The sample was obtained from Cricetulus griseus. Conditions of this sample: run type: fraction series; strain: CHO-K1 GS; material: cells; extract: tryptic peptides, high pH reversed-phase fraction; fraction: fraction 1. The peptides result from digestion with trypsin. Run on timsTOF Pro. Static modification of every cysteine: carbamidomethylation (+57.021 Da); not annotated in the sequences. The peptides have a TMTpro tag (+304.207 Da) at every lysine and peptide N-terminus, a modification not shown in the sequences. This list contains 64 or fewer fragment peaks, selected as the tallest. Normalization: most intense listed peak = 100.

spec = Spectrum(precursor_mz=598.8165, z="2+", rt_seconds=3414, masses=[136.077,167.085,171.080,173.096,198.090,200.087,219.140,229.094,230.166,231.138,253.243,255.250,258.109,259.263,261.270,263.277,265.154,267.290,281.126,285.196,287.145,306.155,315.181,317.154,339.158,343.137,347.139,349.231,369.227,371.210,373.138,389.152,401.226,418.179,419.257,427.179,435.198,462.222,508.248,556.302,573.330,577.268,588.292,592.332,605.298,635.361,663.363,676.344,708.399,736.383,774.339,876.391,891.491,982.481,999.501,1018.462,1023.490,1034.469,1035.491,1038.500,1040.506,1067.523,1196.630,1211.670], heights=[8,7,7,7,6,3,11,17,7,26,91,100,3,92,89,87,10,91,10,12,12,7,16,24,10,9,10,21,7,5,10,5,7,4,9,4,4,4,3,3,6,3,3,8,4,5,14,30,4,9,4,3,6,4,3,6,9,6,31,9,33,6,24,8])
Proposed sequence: TDAAVEMR
Probability: 90%
Modified residues: only the fixed ones
Calculated mass: 1195.6192 Da
Precursor mass error: -0.6 ppm
Bond coverage: 5 of 7
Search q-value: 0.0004
Precursor neutral mass: 1195.618 Da
Order not fixed by the main ion series: T1-D2, M7-R8
Annotated peaks:
306.155: y2
435.198: y3
605.298: y5
676.344: y6
592.332: b3
663.363: b4
891.491: b6
418.179: y3-NH3
588.292: y5-NH3
774.339: y7-NH3
1196.630: p